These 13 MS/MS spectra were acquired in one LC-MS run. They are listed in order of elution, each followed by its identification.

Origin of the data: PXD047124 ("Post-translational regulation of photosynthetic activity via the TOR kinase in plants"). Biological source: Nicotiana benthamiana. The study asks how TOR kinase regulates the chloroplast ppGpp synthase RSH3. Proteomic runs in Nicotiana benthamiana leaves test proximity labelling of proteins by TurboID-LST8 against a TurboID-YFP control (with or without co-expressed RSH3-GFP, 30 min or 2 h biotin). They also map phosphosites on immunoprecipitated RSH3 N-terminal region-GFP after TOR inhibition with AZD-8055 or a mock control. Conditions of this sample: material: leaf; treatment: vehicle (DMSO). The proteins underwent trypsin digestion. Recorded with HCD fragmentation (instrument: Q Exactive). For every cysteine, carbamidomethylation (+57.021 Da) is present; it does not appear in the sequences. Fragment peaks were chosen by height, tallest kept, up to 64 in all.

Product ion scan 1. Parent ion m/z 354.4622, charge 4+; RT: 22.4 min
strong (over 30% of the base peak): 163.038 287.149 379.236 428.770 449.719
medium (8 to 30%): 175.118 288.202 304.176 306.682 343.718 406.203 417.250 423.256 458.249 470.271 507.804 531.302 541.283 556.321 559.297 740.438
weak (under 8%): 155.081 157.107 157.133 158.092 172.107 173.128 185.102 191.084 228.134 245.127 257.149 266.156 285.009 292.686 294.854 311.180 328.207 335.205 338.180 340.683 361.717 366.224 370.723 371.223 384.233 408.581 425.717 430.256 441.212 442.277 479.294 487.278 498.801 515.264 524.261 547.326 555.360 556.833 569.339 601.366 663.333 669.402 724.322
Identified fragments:
ion	m/z
PG internal	155.081
y1-H2O	157.107
y1-NH3	158.092
y1	175.118
b2-NH3	287.149
y2	288.202
b2	304.176
RPG internal	311.180
y5-NH3 2+	335.205
y5 2+	343.718
y6-NH3 2+	370.723
y10 3+	371.223
y6 2+	379.236
y11 3+	423.256
y7 2+	428.770
a4	430.256
b4	458.249
ALRE internal	470.271
y8 2+	479.294
y9-H2O 2+	498.801
y9 2+	507.804
a5	531.302
b5-H2O	541.283
y10-H2O 2+	547.326
y4-NH3	556.321
b5	559.297
y5-NH3	669.402
y6-NH3	740.438
Peptide: FRPGTVALREIR
Probability correct: 99%
Mass error: -0.5 ppm; Order not shown by the fragments: L8-E10

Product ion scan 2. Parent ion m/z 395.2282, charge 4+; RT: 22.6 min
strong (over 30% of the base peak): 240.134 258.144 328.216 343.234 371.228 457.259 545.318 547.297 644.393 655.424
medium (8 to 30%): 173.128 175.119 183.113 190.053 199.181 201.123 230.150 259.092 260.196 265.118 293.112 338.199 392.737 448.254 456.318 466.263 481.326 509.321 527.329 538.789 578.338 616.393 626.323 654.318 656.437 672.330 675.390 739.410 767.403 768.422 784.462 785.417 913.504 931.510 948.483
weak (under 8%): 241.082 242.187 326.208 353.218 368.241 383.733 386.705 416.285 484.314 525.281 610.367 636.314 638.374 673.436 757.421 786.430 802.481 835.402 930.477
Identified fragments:
ion	m/z
a2	173.128
b2-H2O	183.113
b2	201.123
a3	230.150
b3-H2O	240.134
EE-H2O internal	241.082
y2-H2O	242.187
b3	258.144
EE internal	259.092
y2	260.196
YE-CO internal	265.118
YE internal	293.112
y6-H2O 2+	328.216
a4	343.234
b4-H2O	353.218
b4	371.228
y7-H2O 2+	392.737
y4	416.285
a5	456.318
y8-H2O 2+	457.259
y8 2+	466.263
b5	484.314
y9-H2O 2+	538.789
y6-H2O	655.424
y6	673.436
y7-H2O	784.462
y7	802.481
y8-H2O	913.504
Peptide: ISGLIYEETRGVLK
Probability correct: 99%
Mass error: +0.8 ppm; Order not shown by the fragments: I1-S2, T9-R10, G11-V12, L13-K14

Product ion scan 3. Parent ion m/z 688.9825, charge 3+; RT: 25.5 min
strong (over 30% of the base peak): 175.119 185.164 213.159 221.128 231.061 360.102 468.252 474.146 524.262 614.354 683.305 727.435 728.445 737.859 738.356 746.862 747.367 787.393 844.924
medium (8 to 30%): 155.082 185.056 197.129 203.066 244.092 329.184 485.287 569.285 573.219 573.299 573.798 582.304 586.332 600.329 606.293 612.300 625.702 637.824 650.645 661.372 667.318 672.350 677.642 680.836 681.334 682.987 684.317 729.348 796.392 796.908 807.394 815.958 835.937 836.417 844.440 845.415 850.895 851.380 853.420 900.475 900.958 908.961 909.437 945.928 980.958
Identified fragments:
ion	m/z
y1	175.119
a2	203.066
b2	231.061
EN internal	244.092
b3	360.102
b4	474.146
y13 3+	569.285
b5	573.219
y8-H2O 2+	573.299
y8-H2O 2+ isotope	573.798
y8 2+	582.304
y14 3+	612.300
y10-H2O 2+	680.836
y10-NH3 2+	681.334
prec-H2O 3+	682.987
prec-NH3 3+	683.305
y11-H2O 2+	737.859
y11-NH3 2+	738.356
y11 2+	746.862
y11 2+ isotope	747.367
y12-H2O 2+	787.393
y12 2+	796.392
y13 2+	853.420
y14-NH3 2+	909.437
Peptide: DDENVNSQPFMRWRDR
Probability correct: 90%
Mass error: +1.2 ppm; Order not shown by the fragments: N6-Q8, P9-D15

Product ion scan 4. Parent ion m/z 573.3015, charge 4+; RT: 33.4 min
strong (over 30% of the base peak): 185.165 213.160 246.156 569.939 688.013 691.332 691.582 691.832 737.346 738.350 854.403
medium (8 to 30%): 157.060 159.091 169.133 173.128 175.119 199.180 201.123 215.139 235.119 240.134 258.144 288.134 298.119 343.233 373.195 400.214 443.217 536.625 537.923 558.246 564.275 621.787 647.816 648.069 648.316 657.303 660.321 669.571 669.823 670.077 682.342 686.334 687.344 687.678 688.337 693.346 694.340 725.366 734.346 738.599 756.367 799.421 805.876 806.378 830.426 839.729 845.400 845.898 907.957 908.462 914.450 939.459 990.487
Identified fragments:
ion	m/z
imm. W	159.091
y1	175.119
a2	185.165
b2	213.160
VTG-H2O internal	240.134
VTG internal	258.144
y6 2+	400.214
y3	443.217
y4	558.246
y14 3+	569.939
y17 3+	660.321
y5	686.334
y18 3+	693.346
y12 2+	737.346
y6	799.421
y13 2+	805.876
y13 2+ isotope	806.378
y14-H2O 2+	845.400
y14-NH3 2+	845.898
y14 2+	854.403
y7	914.450
y16 2+	939.459
Peptide: VLVTGLPHSASWQDLKDHMR
Probability correct: 99%
Mass error: +3.5 ppm; Order not shown by the fragments: V1-L2, G5-L6, S9-Q13, H18-M19

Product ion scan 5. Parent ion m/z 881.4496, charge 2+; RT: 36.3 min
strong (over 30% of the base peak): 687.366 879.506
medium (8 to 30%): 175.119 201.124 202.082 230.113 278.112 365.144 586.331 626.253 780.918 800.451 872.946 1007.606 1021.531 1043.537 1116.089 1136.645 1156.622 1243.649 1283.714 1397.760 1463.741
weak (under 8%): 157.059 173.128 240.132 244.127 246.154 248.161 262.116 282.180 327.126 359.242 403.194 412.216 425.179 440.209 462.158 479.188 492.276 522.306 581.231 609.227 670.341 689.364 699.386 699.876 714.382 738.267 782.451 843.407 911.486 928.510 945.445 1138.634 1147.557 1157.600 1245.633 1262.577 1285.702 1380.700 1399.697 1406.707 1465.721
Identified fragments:
ion	m/z
y1	175.119
b2	202.082
y2	246.154
NF internal	262.116
NY internal	278.112
y3	359.242
b3	365.144
YNF internal	425.179
b4-NH3	462.158
b4	479.188
y4	522.306
b5-NH3	609.227
b5	626.253
y11 2+	699.386
b6-NH3	738.267
y12 2+	780.918
y6	782.451
prec-NH3 2+	872.946
y7	879.506
y8	1007.606
y9	1136.645
y10	1283.714
y11	1397.760
Peptide: SNYNFEKPFLYLAR
Probability correct: 99%
Mass error: -2.2 ppm; Order not shown by the fragments: S1-N2, F9-L10

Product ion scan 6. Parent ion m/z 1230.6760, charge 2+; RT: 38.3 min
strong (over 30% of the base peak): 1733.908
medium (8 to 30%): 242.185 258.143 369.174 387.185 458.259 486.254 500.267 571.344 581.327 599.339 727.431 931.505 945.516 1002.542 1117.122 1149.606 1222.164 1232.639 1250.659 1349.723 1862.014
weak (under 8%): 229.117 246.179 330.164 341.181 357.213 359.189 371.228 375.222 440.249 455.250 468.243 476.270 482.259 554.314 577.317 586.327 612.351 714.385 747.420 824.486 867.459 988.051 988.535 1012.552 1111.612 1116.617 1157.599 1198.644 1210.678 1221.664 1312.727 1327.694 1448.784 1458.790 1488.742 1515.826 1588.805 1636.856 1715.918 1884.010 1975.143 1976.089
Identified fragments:
ion	m/z
b2	229.117
LK internal	242.185
y2	246.179
TGV internal	258.143
b3	330.164
y3-H2O	357.213
a4	359.189
b4-H2O	369.174
TGVL internal	371.228
y3	375.222
b4	387.185
y4-H2O	458.259
b5-H2O	468.243
y4	476.270
b5	486.254
a6	571.344
y5	577.317
b6-H2O	581.327
b6	599.339
b7	727.431
y7	747.420
b8	824.486
y17 2+	867.459
y18 2+	931.505
y9	945.516
y19 2+	988.051
y10	1002.542
b10	1012.552
b11	1111.612
y22 2+	1116.617
y22 2+ isotope	1117.122
y11	1149.606
b12	1210.678
prec-H2O 2+	1221.664
prec-NH3 2+	1222.164
y12-H2O	1232.639
y12	1250.659
y13	1349.723
y14	1448.784
b14	1458.790
b15	1515.826
y16	1636.856
y17-H2O	1715.918
y17	1733.908
y18	1862.014
b19	1884.010
Peptide: VETGVLKPGMVVTFGPTGLTTEVK
Probability correct: 99%
Mass error: +1.2 ppm; Order not shown by the fragments: V1-E2, G9-M10, P16-T17, G18-L19, V23-K24

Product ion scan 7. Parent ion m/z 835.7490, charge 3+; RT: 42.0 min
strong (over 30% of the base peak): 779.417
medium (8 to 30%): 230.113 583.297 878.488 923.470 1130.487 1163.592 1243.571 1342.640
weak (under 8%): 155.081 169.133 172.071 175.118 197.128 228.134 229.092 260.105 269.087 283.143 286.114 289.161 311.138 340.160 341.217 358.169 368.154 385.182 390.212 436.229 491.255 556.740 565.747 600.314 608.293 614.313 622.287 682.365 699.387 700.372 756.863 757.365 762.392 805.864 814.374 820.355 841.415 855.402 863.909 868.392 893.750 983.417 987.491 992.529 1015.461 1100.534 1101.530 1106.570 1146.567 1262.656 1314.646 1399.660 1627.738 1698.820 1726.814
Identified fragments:
ion	m/z
VP-CO internal	169.133
GN internal	172.071
y1	175.118
VP internal	197.128
NN internal	229.092
a2	283.143
GNN internal	286.114
y2	289.161
b2	311.138
b5-H2O 2+	340.160
VGNN internal	385.182
y6 2+	390.212
y3	436.229
b9-H2O 2+	556.740
b9 2+	565.747
y4	583.297
b10 2+	622.287
y5	682.365
y6-NH3	762.392
y6	779.417
b14-NH3 2+	805.864
b14 2+	814.374
b15-NH3 2+	855.402
b15 2+	863.909
b7	868.392
y7	878.488
y8	992.529
b8	1015.461
b19-NH3 2+	1100.534
y9	1106.570
b9	1130.487
y10-NH3	1146.567
y10	1163.592
b10	1243.571
y11	1262.656
a11	1314.646
b11	1342.640
b12	1399.660
b14	1627.738
a15	1698.820
b15	1726.814
Peptide: FYTREGNFDLVGNNVPVFFNR
Probability correct: 99%
Mass error: +0.6 ppm; Order not shown by the fragments: F1-Y2, T3-N7

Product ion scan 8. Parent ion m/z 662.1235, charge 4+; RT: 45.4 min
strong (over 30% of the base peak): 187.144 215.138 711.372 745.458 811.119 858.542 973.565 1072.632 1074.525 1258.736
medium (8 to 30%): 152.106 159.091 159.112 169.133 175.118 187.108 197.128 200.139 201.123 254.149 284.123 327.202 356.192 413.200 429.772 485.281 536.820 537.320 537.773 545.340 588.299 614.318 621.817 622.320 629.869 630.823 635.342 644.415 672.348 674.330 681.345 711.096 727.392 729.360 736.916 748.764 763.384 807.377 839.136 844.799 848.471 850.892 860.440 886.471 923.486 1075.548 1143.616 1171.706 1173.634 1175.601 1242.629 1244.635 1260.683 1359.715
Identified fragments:
ion	m/z
VS-CO internal	159.112
VS internal	187.108
a2	187.144
b2-H2O	197.128
TV internal	201.123
b2	215.138
b3-H2O	254.149
PTVD internal	413.200
y7 2+	429.772
y9 2+	536.820
y9 2+ isotope	537.320
y4	545.340
y11 2+	629.869
y5	644.415
y13 2+	736.916
y6	745.458
y22 3+	811.119
y23 3+	844.799
y7	858.542
y8	973.565
y9	1072.632
y10	1171.706
b11	1173.634
y11	1258.736
Peptide: LTGMAFRVPTVDVSVVDLTVRLEK
Probability correct: 90%
Mass error: +1.0 ppm; Order not shown by the fragments: G3-V11, D12-V13, R21-K24

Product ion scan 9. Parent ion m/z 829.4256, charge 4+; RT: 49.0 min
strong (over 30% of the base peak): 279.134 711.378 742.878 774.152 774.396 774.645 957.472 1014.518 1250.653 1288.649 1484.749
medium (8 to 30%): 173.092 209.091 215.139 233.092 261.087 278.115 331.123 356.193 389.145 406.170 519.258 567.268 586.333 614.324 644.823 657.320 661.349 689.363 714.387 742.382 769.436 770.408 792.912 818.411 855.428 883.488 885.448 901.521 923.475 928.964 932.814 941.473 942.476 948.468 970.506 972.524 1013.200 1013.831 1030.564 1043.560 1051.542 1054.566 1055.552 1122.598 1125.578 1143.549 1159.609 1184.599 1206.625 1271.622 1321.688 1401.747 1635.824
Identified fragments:
ion	m/z
b2-NH3	261.087
b2	278.115
y2	279.134
GSDA internal	331.123
NQL internal	356.193
b3-NH3	389.145
b3	406.170
b4	519.258
b5-H2O	614.324
b10 2+	644.823
y12 2+	661.349
y6-H2O	714.387
y13 2+	742.878
y16 2+	885.448
b7	901.521
y17 2+	928.964
y25 3+	932.814
y18-H2O 2+	948.468
y18 2+	957.472
y26 3+	970.506
y27 3+	1013.200
b8	1030.564
y9	1122.598
b9	1159.609
y11	1250.653
b10-NH3	1271.622
b10	1288.649
y12	1321.688
b11	1401.747
y13	1484.749
Peptide: YNQLLRIEEELGSDAVYAGASFRKPVEPY
Probability correct: 99%
Mass error: +3.4 ppm; Order not shown by the fragments: Y1-N2, L5-I7, D14-V16, G19-A20, S21-E27, P28-Y29

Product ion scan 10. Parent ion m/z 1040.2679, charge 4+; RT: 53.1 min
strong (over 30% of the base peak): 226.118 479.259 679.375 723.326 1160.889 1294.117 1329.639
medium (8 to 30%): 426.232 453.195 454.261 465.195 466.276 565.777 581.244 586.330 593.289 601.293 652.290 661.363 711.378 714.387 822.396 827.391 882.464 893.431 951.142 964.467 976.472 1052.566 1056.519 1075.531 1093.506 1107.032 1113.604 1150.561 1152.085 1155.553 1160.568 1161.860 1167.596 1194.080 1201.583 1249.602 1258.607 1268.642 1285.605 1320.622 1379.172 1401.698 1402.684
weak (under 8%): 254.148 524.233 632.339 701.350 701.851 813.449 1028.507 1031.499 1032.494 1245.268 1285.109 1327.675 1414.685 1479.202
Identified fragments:
ion	m/z
PQ internal	226.118
PGV internal	254.148
b4	426.232
PPEE internal	453.195
y3	466.276
PQPGV internal	479.259
PPEEA internal	524.233
b7-H2O	661.363
b7	679.375
y7	882.464
y9	1052.566
y18 2+	1056.519
y20 2+	1150.561
y33 3+	1160.568
y10	1167.596
y21 2+	1194.080
y22-H2O 2+	1249.602
y22 2+	1258.607
y11	1268.642
y23-H2O 2+	1285.109
y23-NH3 2+	1285.605
y23 2+	1294.117
y24-H2O 2+	1320.622
y24 2+	1329.639
y25 2+	1379.172
b15	1401.698
y26 2+	1414.685
Peptide: VTPQPGVPPEEAGAAVAAESSTGIWTTVWTDGLTSLDRYK
Probability correct: 90%
Mass error: -4.0 ppm; Order not shown by the fragments: V1-Q4, P5-V7, P8-A14, S21-T22, G23-W29, G32-L33, T34-D37, R38-K40

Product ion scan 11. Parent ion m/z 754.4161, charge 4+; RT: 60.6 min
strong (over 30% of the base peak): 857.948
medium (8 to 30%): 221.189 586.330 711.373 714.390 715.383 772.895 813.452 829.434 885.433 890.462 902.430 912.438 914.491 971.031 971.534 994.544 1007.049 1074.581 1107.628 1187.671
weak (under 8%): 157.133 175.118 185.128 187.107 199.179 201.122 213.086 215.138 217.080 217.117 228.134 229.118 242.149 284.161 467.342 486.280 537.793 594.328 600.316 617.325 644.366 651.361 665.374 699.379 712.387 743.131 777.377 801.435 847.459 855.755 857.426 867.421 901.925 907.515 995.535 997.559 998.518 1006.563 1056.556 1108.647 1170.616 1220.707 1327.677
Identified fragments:
ion	m/z
IA-CO internal	157.133
y1	175.118
IA internal	185.128
LS internal	201.122
SE internal	217.080
DI internal	229.118
LQ internal	242.149
y8 2+	486.280
b9 2+	537.793
b10 2+	594.328
y12 2+	715.383
y13 2+	772.895
b6	777.377
y14 2+	829.434
y15 2+	857.948
b7	890.462
b16 2+	914.491
y17 2+	971.031
y17 2+ isotope	971.534
y18-H2O 2+	997.559
y18 2+	1006.563
b9-H2O	1056.556
b9	1074.581
y10-NH3	1170.616
b10	1187.671
Peptide: YKELQDIIAILGLDELSEEDRLLVAR
Probability correct: 90%
Mass error: +0.6 ppm; Order not shown by the fragments: Y1-D6, E15-L16, S17-E18, E19-A25

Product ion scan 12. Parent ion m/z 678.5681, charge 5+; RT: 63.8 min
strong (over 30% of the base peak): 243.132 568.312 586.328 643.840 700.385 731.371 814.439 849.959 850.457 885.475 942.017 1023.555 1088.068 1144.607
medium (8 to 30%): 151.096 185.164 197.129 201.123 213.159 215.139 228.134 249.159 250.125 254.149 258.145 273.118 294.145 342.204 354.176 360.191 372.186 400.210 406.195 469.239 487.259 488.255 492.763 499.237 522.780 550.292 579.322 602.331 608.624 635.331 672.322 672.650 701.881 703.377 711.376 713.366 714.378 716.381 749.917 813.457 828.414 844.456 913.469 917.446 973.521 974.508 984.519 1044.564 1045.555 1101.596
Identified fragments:
ion	m/z
VL-CO internal	185.164
PV internal	197.129
LS internal	201.123
VL internal	213.159
LE-CO internal	215.139
LE internal	243.132
SAV internal	258.145
GSGA internal	273.118
VLE internal	342.204
b5-H2O	354.176
PVY internal	360.191
b5	372.186
LEY internal	406.195
b6	469.239
y9 2+	487.259
y10 2+	522.780
b7-H2O	550.292
b7	568.312
y11 2+	579.322
y12-NH3 2+	635.331
y12 2+	643.840
y13 2+	700.385
a8	703.377
b8-H2O	713.366
y6-NH3	714.378
b8	731.371
y14 2+	749.917
y15 2+	814.439
b9	844.456
y16 2+	849.959
y16 2+ isotope	850.457
y17 2+	885.475
b10-H2O	913.469
y18 2+	942.017
y9	973.521
b11-H2O	984.519
y19 2+	1023.555
y10	1044.564
y20 2+	1088.068
b12	1101.596
y21 2+	1144.607
Peptide: VGSGAPVYLSAVLEYLAAEVLELAGNAARDNKK
Probability correct: 99%
Mass error: +0.1 ppm; Order not shown by the fragments: V1-A5, S10-V12, G25-K33

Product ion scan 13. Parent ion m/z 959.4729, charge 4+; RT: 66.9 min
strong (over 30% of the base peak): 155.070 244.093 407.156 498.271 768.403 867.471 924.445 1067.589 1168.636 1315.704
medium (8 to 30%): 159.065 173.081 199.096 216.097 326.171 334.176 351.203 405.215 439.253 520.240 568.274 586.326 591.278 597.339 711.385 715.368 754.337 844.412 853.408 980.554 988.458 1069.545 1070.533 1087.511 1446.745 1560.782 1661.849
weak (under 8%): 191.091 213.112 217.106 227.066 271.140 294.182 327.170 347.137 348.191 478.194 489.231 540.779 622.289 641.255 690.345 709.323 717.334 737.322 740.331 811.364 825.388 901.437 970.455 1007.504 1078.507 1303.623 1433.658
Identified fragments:
ion	m/z
a2	216.097
b2-NH3	227.066
b2	244.093
VGN internal	271.140
y2	294.182
PLD internal	326.171
y3-NH3	334.176
TNM internal	347.137
YIA internal	348.191
y3	351.203
QYI internal	405.215
b3	407.156
PLDL internal	439.253
YPLD internal	489.231
y4	498.271
b4	520.240
PLDLF internal	586.326
b5	591.278
y5	597.339
y6	711.385
y13-NH3 2+	715.368
b6	754.337
y7	768.403
b7	853.408
y8	867.471
b8	924.445
y9	980.554
y10	1067.589
b9	1087.511
y11	1168.636
y12	1315.704
y13	1446.745
y14	1560.782
y15	1661.849
Peptide: DQYIAYVAYPLDLFEEGSVTNMFTSIVGNVFGFK
Probability correct: 99%
Mass error: +2.2 ppm; Order not shown by the fragments: D1-Q2, P10-V19, F33-K34